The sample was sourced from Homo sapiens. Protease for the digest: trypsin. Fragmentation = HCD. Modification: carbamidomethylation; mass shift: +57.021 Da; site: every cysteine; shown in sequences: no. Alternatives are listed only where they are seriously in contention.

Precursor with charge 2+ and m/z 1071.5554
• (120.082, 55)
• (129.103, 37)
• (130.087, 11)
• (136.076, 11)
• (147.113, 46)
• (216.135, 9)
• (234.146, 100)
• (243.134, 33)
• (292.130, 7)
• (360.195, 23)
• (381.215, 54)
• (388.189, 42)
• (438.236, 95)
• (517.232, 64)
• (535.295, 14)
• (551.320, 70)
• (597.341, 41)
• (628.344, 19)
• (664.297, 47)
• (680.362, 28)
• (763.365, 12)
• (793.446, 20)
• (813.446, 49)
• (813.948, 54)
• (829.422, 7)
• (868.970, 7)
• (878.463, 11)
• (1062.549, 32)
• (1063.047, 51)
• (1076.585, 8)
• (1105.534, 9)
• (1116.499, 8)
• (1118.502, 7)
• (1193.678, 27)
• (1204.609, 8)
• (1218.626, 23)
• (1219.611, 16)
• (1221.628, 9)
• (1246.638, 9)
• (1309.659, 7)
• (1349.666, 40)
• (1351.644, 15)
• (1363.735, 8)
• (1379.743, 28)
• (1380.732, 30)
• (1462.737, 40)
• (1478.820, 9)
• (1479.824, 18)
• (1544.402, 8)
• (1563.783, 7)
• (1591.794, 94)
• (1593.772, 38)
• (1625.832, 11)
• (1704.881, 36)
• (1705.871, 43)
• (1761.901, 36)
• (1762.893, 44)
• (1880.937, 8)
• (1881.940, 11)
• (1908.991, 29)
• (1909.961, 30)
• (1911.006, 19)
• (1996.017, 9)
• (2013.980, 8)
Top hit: [-17.0265]-QYIEFVADRLMLELGFSK (99%)
Theoretical neutral mass: 2141.0867 Da; Mass error: +4.4 ppm; Intensity explained: 81%; Source protein: Ribonucleoside-diphosphate reductase subunit M2 (RRM2, P31350); Position in protein: 322-339; Residues the ladder does not order: Q1-I3, A7-D8
Ion assignments:
mz,ion
120.082,F immonium
129.103,y(1)-H2O
130.087,y(1)-NH3
136.076,Y immonium
147.113,y(1)
216.135,y(2)-H2O
234.146,y(2)
243.134,internal IE
292.130,internal GFS
360.195,a(3)
381.215,y(3)
388.189,b(3)
438.236,y(4)
517.232,b(4)
551.320,y(5)
597.341,y(10)++
664.297,b(5)
680.362,y(6)
763.365,b(6)
793.446,y(7)
813.446,y(14)++
813.948,y(14)++ iso1
868.970,y(15)-H2O++
1062.549,prec-H2O++
1063.047,prec-NH3++
1105.534,b(9)
1193.678,y(10)
1218.626,b(10)
1349.666,b(11)
1379.743,y(12)
1462.737,b(12)
1478.820,y(13)
1591.794,b(13)
1704.881,b(14)
1705.871,b(14) iso1
1761.901,b(15)
1762.893,b(15) iso1
1908.991,b(16)
1996.017,b(17)